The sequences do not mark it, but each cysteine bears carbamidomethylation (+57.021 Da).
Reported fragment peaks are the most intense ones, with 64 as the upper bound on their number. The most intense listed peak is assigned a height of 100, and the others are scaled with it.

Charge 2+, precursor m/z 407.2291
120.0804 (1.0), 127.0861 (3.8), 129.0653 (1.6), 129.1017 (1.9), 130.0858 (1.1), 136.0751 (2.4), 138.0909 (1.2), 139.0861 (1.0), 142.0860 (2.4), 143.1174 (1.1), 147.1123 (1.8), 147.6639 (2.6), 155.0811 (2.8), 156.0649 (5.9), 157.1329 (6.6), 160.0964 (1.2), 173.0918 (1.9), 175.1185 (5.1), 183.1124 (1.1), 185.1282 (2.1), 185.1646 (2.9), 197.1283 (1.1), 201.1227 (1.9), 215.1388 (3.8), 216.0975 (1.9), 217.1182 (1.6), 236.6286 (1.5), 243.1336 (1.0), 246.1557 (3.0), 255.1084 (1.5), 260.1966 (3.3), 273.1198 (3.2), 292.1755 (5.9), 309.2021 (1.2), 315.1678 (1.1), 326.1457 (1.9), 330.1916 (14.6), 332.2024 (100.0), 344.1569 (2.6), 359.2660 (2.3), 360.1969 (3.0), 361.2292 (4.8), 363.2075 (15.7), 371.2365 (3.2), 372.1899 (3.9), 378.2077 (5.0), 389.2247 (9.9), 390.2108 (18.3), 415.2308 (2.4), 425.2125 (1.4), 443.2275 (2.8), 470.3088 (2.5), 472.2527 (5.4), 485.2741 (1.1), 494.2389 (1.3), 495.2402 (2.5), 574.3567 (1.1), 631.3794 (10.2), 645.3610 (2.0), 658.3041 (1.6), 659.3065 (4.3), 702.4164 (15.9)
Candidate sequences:
#1 ELVPEAR	90%
Modified residues: none
Precursor error: +5.4 ppm
Matched intensity: 6%
Backbone bonds with an ion: 4 of 6
Organism: Mycobacterium tuberculosis
Precursor neutral mass: 812.444 Da
Order taken from the database: E1-L2, P4-E5
Peaks accounted for: 472.2527 is y(4), 175.1185 is y(1), 215.1388 is a(2), 246.1557 is y(2), 236.6286 is y(4)++, 243.1336 is b(2)

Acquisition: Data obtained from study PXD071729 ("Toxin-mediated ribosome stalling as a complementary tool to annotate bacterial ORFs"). The biological source of the sample is Mycobacterium tuberculosis H37Rv. Proteins were digested with trypsin. Data were collected on Orbitrap Eclipse.